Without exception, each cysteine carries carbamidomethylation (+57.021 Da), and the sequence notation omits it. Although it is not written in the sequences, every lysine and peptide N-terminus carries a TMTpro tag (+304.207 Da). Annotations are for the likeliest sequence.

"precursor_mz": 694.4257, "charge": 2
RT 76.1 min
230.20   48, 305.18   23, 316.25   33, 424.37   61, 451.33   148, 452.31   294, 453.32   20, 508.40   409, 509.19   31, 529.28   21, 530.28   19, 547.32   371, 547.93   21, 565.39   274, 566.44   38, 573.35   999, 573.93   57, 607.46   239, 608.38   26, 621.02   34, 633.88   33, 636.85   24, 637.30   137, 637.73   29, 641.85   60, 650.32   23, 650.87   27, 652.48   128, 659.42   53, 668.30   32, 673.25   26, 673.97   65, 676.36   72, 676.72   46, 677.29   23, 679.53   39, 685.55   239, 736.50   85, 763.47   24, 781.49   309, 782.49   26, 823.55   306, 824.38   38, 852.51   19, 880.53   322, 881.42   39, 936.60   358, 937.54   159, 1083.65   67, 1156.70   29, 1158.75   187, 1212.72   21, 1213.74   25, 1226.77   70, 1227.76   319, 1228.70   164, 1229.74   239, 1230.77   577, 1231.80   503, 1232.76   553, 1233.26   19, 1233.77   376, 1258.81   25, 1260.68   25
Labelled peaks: 451.33 = y1 +K, 508.40 = y2 +G, 607.46 = y3 +V, 736.50 = y4 +E, 823.55 = y5 +S, 936.60 = y6 +L, 452.31 = b1 +F, 565.39 = b2 +L, 652.48 = b3 +S, 781.49 = b4 +E, 880.53 = b5 +V, 547.32 = b2-H2O, 763.47 = b4-H2O, 424.37 = a1, 852.51 = a5, 685.55 = precursor-H2O^2+, 453.32 = b1 isotope, 566.44 = b2 isotope, 608.38 = y3 isotope, 782.49 = b4 isotope, 824.38 = y5 isotope, 881.42 = b5 isotope
Peptide candidates:
- FLSEVGK (0.99)
Calculated monoisotopic mass: 1386.8368 Da
Precursor error: +0.0 ppm
Order taken from the database: none

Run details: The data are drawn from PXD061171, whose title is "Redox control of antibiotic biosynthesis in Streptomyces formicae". Source organism: Streptomyces formicae. Experimental condition: material: whole-cell biomass; medium: SFM agar; time: 5 days growth. The proteins had been digested by trypsin. MS2 spectra: CID, acquired on Orbitrap Eclipse. The fragment scans are low resolution (about ±0.5 m/z).